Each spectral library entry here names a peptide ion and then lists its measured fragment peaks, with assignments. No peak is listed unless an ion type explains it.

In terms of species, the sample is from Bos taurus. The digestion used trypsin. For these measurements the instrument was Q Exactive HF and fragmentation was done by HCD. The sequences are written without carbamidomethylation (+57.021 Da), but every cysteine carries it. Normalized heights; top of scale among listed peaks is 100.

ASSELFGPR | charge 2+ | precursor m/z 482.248
476.262:100% = y4+
805.418:76% = y7+
589.345:70% = y5+
329.191:49% = y3+
718.388:45% = y6+
255.146:37% = y2-NH3+
892.451:27% = y8+
175.119:26% = y1+
394.209:19% = y7-H2O++
159.076:18% = b2+
272.171:17% = y2+
228.098:12% = b3-H2O+
158.093:11% = y1-NH3+
Match probability: 99%